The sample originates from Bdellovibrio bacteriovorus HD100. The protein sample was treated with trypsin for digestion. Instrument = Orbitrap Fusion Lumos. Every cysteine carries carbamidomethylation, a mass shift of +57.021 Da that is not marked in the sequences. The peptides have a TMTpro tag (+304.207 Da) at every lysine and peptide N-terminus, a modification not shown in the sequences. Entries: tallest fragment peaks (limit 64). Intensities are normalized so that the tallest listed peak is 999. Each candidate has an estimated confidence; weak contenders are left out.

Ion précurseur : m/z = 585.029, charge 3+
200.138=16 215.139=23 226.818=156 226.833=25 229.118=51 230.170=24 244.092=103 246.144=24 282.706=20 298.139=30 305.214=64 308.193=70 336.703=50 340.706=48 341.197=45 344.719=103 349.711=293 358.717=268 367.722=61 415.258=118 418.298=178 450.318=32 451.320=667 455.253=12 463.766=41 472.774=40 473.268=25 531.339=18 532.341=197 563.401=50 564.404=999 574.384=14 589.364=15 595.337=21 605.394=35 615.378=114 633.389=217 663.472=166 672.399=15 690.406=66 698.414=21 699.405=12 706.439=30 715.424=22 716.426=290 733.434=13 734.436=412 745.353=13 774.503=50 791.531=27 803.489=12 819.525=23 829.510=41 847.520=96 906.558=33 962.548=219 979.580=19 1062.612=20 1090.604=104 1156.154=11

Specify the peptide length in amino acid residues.
The peptide has 10 residues.

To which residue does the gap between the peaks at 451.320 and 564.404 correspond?
The residue mass of leucine or isoleucine (L/I) is 113.084, which matches the gap of 113.084.

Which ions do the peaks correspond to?
451.320: y1 +K, 564.404: y2 +L, 282.706: y2++, 663.472: y3 +V, 791.531: y4 +Q, 906.558: y5 +D, 418.298: b1 +I, 532.341: b2 +N, 633.389: b3 +T, 734.436: b4 +T, 847.520: b5 +L, 962.548: b6 +D, 1090.604: b7 +Q, 774.503: y4-NH3, 615.378: b3-H2O, 716.426: b4-H2O, 829.510: b5-H2O, 605.394: a3, 706.439: a4, 819.525: a5, 1062.612: a7, 215.139: int(TL), 229.118: int(LD), 244.092: int(DQ), 305.214: tag ion

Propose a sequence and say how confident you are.
  INTTLDQVLK, near certain, 99%

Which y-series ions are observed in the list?
y1, y2, y3, y4 and y5.